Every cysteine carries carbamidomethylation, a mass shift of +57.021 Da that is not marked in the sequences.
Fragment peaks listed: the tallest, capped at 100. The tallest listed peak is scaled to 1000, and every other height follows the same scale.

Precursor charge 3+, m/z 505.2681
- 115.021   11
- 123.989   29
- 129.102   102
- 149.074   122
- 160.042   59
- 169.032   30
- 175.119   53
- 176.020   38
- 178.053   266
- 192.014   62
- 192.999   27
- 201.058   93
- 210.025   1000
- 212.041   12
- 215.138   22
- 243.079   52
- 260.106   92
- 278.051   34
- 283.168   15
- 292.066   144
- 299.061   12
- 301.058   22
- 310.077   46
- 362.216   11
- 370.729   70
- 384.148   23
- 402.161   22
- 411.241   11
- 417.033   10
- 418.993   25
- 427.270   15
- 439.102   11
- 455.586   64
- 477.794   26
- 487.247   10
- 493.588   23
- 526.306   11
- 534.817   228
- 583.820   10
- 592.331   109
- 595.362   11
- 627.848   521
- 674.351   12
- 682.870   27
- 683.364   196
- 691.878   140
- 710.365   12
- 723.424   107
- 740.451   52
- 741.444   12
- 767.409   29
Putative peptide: MQADNTLPLAQRR
Certainty: 0.99
PTMs: none
Chemical formula: C62H108N22O20S
Precursor error: -0.4 ppm
Intensity explained: 43%
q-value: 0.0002
Precursor neutral mass: 1512.782 Da
Assignments:
- y1, 175.12
- y6, 740.45
- y6^2, 370.73
- y7^2, 427.27
- y8^2, 477.79
- y9^2, 534.82
- y10^2, 592.33
- y11^2, 627.85
- y12^2, 691.88
- b2, 260.11
- y6-NH3, 723.42
- y6-NH3^2, 362.22
- y9-NH3^2, 526.31
- y10-NH3^2, 583.82
- y12-H2O^2, 682.87
- y12-NH3^2, 683.36
- b2-NH3, 243.08
- int TL, 215.14
- int ADNT, 402.16

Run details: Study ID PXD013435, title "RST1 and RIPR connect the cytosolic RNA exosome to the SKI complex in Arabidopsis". Sample species: Arabidopsis thaliana. Experimental condition: strain: Col-0; material: flower buds. The proteins had been digested by trypsin. Mass spectrometer used: Q Exactive.